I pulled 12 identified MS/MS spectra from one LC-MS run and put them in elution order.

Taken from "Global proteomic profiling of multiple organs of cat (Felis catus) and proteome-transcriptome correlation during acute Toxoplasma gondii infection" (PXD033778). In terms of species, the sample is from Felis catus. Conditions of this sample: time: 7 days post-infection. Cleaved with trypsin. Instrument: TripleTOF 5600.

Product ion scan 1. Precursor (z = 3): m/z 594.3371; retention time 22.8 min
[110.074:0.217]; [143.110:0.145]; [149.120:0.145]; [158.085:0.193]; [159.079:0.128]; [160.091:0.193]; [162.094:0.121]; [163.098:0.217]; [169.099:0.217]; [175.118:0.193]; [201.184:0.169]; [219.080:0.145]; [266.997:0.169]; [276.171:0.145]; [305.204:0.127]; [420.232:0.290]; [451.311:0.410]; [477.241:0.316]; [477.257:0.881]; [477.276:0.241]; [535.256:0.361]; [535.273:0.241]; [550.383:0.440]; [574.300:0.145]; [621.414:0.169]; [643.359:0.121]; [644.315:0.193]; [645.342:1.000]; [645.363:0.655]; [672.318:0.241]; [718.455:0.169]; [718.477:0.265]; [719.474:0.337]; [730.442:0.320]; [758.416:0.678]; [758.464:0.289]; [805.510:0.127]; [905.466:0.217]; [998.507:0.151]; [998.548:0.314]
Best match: [iTRAQ8plex]-GDPALM[Oxidation]ASPAVK[iTRAQ8plex] (99%)
Modified residues: an iTRAQ 8-plex tag on the N-terminus, oxidation on M6 and an iTRAQ 8-plex tag on K12
Intensity explained: 39%
Bonds covered: 10 of 11
Fragment ions: {"451.311": "y1", "477.257": "b2", "550.383": "y2", "574.300": "b3", "621.414": "y3", "645.342": "b4", "718.477": "y4", "758.416": "b5", "805.510": "y5", "905.466": "b6"}

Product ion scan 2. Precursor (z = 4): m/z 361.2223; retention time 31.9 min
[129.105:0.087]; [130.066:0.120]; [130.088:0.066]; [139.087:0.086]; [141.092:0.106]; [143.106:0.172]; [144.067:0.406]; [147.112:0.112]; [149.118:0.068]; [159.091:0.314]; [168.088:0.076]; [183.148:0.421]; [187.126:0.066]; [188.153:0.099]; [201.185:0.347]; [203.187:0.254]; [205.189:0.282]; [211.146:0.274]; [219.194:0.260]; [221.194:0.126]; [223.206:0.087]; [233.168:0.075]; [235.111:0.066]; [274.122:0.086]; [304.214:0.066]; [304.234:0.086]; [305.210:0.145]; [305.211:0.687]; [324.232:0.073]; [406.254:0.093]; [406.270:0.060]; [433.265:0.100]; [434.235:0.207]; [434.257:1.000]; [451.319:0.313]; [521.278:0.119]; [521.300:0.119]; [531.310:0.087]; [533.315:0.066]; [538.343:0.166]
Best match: [iTRAQ8plex]-EPIIFSK[iTRAQ8plex] (95%)
Modified residues: an iTRAQ 8-plex tag on the N-terminus and an iTRAQ 8-plex tag on K7
Intensity explained: 32%
Bonds covered: 4 of 6
Fragment ions: {"305.211": "cleaved tag", "406.254": "a1", "434.257": "b1", "451.319": "y1", "531.310": "b2", "538.343": "y2"}

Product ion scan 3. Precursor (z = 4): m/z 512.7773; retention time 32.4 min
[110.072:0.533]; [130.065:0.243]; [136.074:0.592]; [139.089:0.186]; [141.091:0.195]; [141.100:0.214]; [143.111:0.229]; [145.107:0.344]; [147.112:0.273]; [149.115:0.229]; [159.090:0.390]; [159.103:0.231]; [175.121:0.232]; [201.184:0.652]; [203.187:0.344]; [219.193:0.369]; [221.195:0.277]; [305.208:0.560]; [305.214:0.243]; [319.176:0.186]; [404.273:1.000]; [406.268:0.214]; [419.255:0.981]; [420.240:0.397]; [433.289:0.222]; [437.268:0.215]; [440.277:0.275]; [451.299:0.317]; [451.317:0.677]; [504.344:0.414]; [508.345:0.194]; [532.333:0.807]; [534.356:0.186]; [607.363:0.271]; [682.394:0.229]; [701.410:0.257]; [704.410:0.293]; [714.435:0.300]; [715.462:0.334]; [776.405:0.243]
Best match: [iTRAQ8plex]-VEAGDHQGFVPAVYVR (90%)
Modified residues: an iTRAQ 8-plex tag on the N-terminus
Intensity explained: 24%
Bonds covered: 5 of 15
Fragment ions: {"110.072": "imm H", "136.074": "imm Y", "175.121": "y1", "305.214": "cleaved tag", "404.273": "b1", "607.363": "y5", "704.410": "y6", "776.405": "b5"}

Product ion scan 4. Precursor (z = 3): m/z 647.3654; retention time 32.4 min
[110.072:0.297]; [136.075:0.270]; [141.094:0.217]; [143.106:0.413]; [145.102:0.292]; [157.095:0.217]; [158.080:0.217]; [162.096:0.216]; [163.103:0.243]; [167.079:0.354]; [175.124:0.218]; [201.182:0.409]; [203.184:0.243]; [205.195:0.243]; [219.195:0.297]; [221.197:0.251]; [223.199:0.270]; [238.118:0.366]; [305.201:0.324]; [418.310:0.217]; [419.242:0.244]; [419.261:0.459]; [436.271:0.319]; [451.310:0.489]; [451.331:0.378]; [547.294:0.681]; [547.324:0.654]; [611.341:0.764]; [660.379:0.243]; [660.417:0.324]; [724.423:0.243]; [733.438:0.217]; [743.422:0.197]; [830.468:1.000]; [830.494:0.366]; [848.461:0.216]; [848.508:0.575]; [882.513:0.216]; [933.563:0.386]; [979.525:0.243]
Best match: [iTRAQ8plex]-NQLTSLPSAIC[Carbamidomethyl]K[iTRAQ8plex] (99%)
Modified residues: an iTRAQ 8-plex tag on the N-terminus, carbamidomethylation on C11 and an iTRAQ 8-plex tag on K12
Intensity explained: 34%
Bonds covered: 9 of 11
Fragment ions: {"419.261": "b1", "451.310": "y1", "547.324": "b2", "611.341": "y2", "660.379": "b3", "724.423": "y3", "743.422": "b4-H2O", "830.468": "b5-H2O", "848.461": "b5", "882.513": "y5", "979.525": "y6"}

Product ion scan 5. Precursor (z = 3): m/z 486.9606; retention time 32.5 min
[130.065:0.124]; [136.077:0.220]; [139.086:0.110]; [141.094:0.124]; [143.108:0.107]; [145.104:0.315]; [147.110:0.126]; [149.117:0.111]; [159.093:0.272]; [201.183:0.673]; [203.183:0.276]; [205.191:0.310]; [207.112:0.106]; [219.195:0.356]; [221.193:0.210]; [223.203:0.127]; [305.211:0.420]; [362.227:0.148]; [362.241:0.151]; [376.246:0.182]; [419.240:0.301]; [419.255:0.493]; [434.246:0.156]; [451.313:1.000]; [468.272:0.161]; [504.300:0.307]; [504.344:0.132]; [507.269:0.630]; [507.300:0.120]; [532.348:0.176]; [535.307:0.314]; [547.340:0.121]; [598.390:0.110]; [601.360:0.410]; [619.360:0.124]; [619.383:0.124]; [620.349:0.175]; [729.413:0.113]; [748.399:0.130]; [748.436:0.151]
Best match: [iTRAQ8plex]-NLSFEIK[iTRAQ8plex] (90%)
Modified residues: an iTRAQ 8-plex tag on the N-terminus and an iTRAQ 8-plex tag on K7
Intensity explained: 30%
Bonds covered: 4 of 6
Fragment ions: {"305.211": "cleaved tag", "419.255": "b1", "451.313": "y1", "504.344": "a2", "532.348": "b2", "601.360": "b3-H2O", "619.383": "b3", "748.436": "b4-H2O"}

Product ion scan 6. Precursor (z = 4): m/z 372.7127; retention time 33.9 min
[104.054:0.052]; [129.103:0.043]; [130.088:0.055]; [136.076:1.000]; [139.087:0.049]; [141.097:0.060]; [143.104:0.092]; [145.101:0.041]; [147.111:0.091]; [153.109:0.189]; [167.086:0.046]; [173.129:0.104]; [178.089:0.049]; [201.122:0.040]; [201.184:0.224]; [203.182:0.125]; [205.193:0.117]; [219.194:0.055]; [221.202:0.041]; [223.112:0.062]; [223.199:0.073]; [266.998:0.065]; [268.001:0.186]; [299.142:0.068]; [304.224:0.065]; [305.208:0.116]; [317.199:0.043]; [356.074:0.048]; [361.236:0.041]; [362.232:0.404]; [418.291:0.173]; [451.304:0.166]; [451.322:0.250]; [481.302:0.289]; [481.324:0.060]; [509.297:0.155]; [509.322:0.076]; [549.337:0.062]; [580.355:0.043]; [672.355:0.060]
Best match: [iTRAQ8plex]-LMVEMEK[iTRAQ8plex] (85%)
Modified residues: an iTRAQ 8-plex tag on the N-terminus and an iTRAQ 8-plex tag on K7
Intensity explained: 12%
Bonds covered: 4 of 6
Fragment ions: {"104.054": "imm M", "418.291": "b1", "451.322": "y1", "549.337": "b2", "580.355": "y2"}

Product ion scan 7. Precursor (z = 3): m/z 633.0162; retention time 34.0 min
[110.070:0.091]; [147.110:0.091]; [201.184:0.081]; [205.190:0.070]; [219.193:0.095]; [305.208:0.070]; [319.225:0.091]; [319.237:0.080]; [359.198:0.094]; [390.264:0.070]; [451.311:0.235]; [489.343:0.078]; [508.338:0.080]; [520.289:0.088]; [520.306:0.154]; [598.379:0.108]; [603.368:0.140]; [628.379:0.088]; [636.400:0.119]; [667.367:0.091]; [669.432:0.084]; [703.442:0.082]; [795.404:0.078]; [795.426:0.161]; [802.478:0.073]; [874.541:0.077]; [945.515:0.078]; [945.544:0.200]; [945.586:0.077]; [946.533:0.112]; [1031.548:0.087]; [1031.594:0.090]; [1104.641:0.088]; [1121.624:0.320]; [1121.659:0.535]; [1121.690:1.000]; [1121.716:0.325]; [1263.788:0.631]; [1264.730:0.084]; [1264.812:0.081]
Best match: [iTRAQ8plex]-TNFQFTGQAFK[iTRAQ8plex] (90%)
Modified residues: an iTRAQ 8-plex tag on the N-terminus and an iTRAQ 8-plex tag on K11
Intensity explained: 14%
Bonds covered: 6 of 10
Fragment ions: {"305.208": "cleaved tag", "451.311": "y1", "520.306": "b2", "598.379": "y2", "667.367": "b3", "669.432": "y3", "795.426": "b4"}

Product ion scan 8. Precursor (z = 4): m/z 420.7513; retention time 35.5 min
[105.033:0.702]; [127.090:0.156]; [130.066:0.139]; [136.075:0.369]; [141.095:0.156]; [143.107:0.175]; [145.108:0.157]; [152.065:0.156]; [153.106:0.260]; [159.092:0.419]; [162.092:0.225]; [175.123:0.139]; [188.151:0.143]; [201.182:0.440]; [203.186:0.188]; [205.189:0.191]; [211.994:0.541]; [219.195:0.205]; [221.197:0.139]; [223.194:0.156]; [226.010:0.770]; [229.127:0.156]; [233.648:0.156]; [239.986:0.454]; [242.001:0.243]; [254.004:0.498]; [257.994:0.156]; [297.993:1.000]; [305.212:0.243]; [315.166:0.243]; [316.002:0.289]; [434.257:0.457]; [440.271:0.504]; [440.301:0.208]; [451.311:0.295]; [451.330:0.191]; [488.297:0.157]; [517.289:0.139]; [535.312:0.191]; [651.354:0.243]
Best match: [iTRAQ8plex]-ETWLQGPLK[iTRAQ8plex] (90%)
Modified residues: an iTRAQ 8-plex tag on the N-terminus and an iTRAQ 8-plex tag on K9
Intensity explained: 15%
Bonds covered: 3 of 8
Fragment ions: {"159.092": "imm W", "305.212": "cleaved tag", "434.257": "b1", "451.311": "y1", "517.289": "b2-H2O", "535.312": "b2"}

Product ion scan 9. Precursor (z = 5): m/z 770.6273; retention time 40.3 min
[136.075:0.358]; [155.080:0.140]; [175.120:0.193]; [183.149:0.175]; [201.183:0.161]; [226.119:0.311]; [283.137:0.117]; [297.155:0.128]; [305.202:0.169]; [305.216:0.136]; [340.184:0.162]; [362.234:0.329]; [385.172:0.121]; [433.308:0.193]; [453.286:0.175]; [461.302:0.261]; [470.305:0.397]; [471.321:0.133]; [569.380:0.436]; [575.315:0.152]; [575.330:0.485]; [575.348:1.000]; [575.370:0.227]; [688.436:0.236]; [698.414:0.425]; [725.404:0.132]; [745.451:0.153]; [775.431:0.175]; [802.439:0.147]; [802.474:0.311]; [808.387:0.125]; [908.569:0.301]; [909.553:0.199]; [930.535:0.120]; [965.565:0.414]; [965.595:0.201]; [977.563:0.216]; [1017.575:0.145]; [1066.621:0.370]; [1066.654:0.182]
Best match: [iTRAQ8plex]-GVNIGGAGSYIYEK[iTRAQ8plex]PSAEGPQVTGPIEVPVVR (90%)
Modified residues: an iTRAQ 8-plex tag on the N-terminus and an iTRAQ 8-plex tag on K14
Intensity explained: 64%
Bonds covered: 15 of 31
Fragment ions: {"136.075": "imm Y", "175.120": "y1", "226.119": "int PQ", "362.234": "b1", "385.172": "int PSAE", "433.308": "a2", "453.286": "y4-NH3", "461.302": "b2", "470.305": "y4", "569.380": "y5", "575.348": "b3", "688.436": "b4", "698.414": "y6", "745.451": "b5", "802.474": "b6", "908.569": "y8", "930.535": "b8", "965.565": "y9", "1017.575": "b9", "1066.621": "y10"}

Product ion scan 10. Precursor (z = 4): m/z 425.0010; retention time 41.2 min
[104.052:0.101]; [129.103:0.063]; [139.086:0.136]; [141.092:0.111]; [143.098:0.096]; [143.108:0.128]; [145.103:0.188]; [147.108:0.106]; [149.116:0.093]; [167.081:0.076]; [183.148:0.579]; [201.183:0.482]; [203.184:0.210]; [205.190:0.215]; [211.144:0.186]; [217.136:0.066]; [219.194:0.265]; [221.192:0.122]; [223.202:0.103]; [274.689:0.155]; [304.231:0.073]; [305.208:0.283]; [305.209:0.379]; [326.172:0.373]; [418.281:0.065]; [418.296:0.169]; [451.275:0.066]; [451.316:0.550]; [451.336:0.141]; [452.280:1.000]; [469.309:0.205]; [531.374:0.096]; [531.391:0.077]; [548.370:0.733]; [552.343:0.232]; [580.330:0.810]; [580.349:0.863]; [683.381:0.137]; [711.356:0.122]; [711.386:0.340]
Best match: [iTRAQ8plex]-FQMIPLDPK[iTRAQ8plex] (99%)
Modified residues: an iTRAQ 8-plex tag on the N-terminus and an iTRAQ 8-plex tag on K9
Intensity explained: 43%
Bonds covered: 4 of 8
Fragment ions: {"104.052": "imm M", "183.148": "int IP-CO", "211.144": "int IP", "274.689": "y2++", "326.172": "int PLD", "451.316": "y1", "452.280": "b1", "548.370": "y2", "552.343": "a2", "683.381": "a3", "711.386": "b3"}

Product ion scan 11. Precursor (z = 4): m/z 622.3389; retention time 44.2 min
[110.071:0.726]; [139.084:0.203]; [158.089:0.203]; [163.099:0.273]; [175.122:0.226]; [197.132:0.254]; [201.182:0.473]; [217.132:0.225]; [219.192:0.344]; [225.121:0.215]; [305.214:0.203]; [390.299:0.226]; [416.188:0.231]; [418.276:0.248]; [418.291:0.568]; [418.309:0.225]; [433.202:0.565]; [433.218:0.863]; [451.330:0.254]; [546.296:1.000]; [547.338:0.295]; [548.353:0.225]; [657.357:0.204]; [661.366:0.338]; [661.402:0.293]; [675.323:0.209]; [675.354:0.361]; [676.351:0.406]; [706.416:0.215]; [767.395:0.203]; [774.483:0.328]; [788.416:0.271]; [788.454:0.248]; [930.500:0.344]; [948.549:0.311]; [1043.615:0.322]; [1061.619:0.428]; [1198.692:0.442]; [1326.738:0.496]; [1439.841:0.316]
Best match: [iTRAQ8plex]-IENISSLHQLQMLELGSNR (99%)
Modified residues: an iTRAQ 8-plex tag on the N-terminus
Intensity explained: 49%
Bonds covered: 10 of 18
Fragment ions: {"110.071": "imm H", "305.214": "cleaved tag", "390.299": "a1", "416.188": "y4-NH3", "418.291": "b1", "433.218": "y4", "546.296": "y5", "547.338": "b2", "675.354": "y6", "788.416": "y7", "1043.615": "b7-H2O", "1061.619": "b7", "1198.692": "b8", "1326.738": "b9", "1439.841": "b10"}

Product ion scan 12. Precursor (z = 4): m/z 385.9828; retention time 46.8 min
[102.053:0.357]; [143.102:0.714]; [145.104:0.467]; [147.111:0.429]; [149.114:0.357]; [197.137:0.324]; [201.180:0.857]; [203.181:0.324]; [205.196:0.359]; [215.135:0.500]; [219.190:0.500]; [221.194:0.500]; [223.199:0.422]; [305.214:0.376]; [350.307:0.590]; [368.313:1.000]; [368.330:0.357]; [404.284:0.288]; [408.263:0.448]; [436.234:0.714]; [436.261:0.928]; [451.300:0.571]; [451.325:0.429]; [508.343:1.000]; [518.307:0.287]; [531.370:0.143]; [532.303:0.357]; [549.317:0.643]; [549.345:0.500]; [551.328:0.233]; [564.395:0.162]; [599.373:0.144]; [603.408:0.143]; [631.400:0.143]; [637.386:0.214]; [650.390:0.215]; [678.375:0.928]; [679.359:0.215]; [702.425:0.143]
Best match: [iTRAQ8plex]-MLEILEGK[iTRAQ8plex] (99%)
Modified residues: an iTRAQ 8-plex tag on the N-terminus and an iTRAQ 8-plex tag on K8
Intensity explained: 29%
Bonds covered: 6 of 7
Fragment ions: {"305.214": "cleaved tag", "408.263": "a1", "436.261": "b1", "451.325": "y1", "508.343": "y2", "549.345": "b2", "637.386": "y3", "650.390": "a3", "678.375": "b3"}